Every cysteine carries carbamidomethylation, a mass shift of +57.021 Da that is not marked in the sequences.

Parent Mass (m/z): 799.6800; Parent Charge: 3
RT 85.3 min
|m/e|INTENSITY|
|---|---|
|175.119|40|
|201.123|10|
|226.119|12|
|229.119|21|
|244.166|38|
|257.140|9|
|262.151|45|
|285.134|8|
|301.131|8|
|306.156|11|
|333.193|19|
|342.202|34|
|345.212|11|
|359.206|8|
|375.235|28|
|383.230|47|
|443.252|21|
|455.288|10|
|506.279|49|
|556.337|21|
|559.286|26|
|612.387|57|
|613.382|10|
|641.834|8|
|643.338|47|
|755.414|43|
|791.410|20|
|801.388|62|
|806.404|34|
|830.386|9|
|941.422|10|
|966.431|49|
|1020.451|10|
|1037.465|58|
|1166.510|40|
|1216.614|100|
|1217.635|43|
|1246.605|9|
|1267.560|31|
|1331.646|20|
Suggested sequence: GMPAHFSDSAQTEACYHMLSR at M+1
ID confidence: highly likely, 90%
Modified residues: only the fixed ones
Molecular formula: C100H150N30O33S3
Explained intensity: 39%
Neutral mass: 2396.018 Da (M+1 peak)
Order not fixed by the main ion series: G1-A4, H5-Q11
Annotation: 1037.465 -> y8; 966.431 -> y7; 506.279 -> y4; 643.338 -> y5; 262.151 -> y2; 1166.510 -> y9; 175.119 -> y1; 806.404 -> y6; 1267.560 -> y10; 375.235 -> y3; 306.156 -> int. PAH; 1020.451 -> y17++

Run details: Species of origin: Homo sapiens. Recorded for this sample: material: colon mucosa biopsy (sigmoid); clinical group: healthy control; method: nanoLC C18, Q Exactive Plus, positive DDA, label-free. Fragmentation mode: HCD.